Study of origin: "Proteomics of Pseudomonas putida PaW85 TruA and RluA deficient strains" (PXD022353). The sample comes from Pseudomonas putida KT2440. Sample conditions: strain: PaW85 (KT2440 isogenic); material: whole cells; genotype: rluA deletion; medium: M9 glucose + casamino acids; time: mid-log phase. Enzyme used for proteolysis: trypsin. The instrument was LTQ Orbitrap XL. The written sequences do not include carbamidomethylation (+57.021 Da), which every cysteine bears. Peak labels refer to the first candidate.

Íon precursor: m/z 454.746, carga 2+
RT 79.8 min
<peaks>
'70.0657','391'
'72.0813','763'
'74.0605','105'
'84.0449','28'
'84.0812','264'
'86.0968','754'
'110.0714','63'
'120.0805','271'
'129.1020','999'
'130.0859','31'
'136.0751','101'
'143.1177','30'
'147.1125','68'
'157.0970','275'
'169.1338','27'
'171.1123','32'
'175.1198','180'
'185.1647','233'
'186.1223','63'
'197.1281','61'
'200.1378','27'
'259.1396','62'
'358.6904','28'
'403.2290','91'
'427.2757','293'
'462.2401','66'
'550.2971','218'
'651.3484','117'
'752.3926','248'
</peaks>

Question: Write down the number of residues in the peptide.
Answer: Length: 8 residues.

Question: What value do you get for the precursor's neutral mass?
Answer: 907.477 Da, from (m/z − 1.00728) × 2.

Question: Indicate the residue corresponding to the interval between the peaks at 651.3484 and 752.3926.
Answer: The interval measures 101.0442 and matches threonine (T), residue mass 101.0477.

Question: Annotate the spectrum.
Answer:
y1 175.1198
y3 403.2290
y4 550.2971
y5 651.3484
y6 752.3926
b2 157.0970
a2 129.1020
V immonium 72.0813
T immonium 74.0605
E-H2O immonium 84.0449
F immonium 120.0805

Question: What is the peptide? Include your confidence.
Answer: GVTTFVER
Certainty: 0.99

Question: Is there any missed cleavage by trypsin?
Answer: No, none.